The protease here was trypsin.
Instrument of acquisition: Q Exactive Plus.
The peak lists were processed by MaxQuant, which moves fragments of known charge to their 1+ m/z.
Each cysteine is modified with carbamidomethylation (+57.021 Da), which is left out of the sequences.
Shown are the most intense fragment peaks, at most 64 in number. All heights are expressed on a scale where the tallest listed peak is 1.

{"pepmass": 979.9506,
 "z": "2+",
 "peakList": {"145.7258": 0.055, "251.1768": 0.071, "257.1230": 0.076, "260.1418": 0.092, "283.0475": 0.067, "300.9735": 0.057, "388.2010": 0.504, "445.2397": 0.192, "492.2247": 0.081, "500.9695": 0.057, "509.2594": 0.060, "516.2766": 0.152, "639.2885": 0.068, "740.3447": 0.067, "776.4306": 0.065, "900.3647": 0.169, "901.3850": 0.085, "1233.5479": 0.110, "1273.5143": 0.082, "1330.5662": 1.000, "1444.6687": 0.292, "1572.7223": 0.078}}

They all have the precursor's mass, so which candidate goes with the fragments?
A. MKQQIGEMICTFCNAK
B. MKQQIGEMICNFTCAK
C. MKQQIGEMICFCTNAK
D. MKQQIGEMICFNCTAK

Answer: A
Counting the matched b and y ions gives 8 for A, 6 for B, 6 for C and 6 for D.

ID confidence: firm
What each peak is: [(492.2247, "y4"), (639.2885, "y5"), (740.3447, "y6"), (900.3647, "y7"), (1273.5143, "y10"), (1330.5662, "y11"), (260.1418, "b2"), (388.2010, "b3"), (257.1230, "QQ internal")]